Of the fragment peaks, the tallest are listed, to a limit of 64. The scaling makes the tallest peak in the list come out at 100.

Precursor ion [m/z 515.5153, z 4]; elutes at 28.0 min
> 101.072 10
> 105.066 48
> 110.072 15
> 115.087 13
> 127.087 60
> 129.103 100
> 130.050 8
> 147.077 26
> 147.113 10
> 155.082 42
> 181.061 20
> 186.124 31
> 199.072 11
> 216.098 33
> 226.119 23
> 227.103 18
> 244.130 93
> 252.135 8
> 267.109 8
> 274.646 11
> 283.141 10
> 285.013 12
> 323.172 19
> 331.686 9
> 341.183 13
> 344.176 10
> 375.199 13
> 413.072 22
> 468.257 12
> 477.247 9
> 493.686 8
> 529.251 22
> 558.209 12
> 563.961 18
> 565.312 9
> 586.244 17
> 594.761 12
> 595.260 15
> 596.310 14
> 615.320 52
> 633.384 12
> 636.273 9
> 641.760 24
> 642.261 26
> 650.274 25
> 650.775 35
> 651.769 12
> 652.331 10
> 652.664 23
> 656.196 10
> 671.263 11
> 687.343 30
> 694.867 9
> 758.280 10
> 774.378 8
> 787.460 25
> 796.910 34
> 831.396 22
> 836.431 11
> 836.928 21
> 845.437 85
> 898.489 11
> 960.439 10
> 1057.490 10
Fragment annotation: y1+ 147.113, y4+ 375.199, y5++ 252.135, y7+ 687.343, y7++ 344.176, y8+ 774.378, y9+ 831.396, y10+ 960.439, y11+ 1057.490, y11++ 529.251, y16++ 796.910, y17++ 845.437, y17+++ 563.961, y18+++ 596.310, y19+++ 615.320, b2+ 216.098, y1-H2O+ 129.103, y2-NH3+ 244.130, y17-H2O++ 836.431, y17-NH3++ 836.928, b2-NH3+ 199.072, internal QGP 283.141, internal PPRPGK 633.384, imm Q 101.072
Ranked matches:
1. SQGPPPRPGKPEGSPSQGGNK	0.99
Modified residues: none
Intensity explained: 47%
Cleavages seen: 12 of 20
Measured neutral mass: 2058.032 Da
Order taken from the database: S1-Q2, P6-K10, P15-S16, G18-N20

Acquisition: The biological source of the sample is Homo sapiens. Conditions of this sample: material: stimulated saliva; extract: LysC and trypsin digest; method: nano-LC C18 reversed phase, Q Exactive HF, top12 DDA HCD. Ion dissociation was performed by HCD.